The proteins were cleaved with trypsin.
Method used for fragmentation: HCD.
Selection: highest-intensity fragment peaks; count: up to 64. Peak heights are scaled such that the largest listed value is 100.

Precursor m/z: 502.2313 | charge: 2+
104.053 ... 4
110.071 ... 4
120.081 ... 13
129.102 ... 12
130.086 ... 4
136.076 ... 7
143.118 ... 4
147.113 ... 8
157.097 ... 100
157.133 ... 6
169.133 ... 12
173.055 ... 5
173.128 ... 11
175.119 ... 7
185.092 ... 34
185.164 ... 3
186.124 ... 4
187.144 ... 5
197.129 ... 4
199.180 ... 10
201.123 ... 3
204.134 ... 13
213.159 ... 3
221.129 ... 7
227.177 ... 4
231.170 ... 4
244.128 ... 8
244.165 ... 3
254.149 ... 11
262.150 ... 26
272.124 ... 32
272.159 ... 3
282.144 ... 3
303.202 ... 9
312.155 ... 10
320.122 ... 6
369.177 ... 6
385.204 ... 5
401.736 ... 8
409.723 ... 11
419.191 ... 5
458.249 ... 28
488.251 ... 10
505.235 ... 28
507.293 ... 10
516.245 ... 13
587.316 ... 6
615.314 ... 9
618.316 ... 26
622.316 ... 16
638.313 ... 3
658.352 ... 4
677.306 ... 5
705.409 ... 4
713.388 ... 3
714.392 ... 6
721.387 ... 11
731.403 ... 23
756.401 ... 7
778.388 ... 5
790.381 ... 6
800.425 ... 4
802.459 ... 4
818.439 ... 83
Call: MSFSGYSPK
Confidence: tentative, 45%
Lower-ranked matches: none in contention
Peak assignments:
104.053	M immonium
120.081	F immonium
129.102	y1-H2O
130.086	y1-NH3
136.076	Y immonium
147.113	y1
244.165	y2
638.313	y6